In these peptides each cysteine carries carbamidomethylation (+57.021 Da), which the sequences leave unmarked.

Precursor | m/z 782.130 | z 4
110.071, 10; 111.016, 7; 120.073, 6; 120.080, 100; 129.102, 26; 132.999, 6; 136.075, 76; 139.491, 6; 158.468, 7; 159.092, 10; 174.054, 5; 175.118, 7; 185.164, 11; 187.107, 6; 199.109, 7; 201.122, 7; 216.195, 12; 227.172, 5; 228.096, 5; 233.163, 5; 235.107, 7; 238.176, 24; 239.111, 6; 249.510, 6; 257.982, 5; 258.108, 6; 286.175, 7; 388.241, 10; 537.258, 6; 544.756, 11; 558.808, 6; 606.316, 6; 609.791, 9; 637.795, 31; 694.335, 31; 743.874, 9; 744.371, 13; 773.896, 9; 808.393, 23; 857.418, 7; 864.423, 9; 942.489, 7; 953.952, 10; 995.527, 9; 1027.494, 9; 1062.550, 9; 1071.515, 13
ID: FSSHVGGTLGQFYQEVLWGSPAASDDGRR via the M+1 peak
Conf.: 90%
Intensity explained: 62%; Backbone bonds with an ion: 10 of 28; Species: Homo sapiens
Peak annotations:
175.118 → y1
388.241 → y3
544.756 → y11++
637.795 → y12++
694.335 → y13++
743.874 → y14++
808.393 → y15++
953.952 → y17++
1027.494 → y18++
235.107 → b2
1071.515 → b11
609.791 → b12++
258.108 → internal QE
110.071 → imm H
120.080 → imm F
136.075 → imm Y
159.092 → imm W
744.371 → y14++ isotope

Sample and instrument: The biological material was derived from Homo sapiens. Recorded for this sample: material: urine; clinical group: healthy; extract: protein fraction (ultrafiltration retentate, digested); fraction: fraction 7-9; method: LC-MS/MS, Q Exactive. Fragmentation = HCD.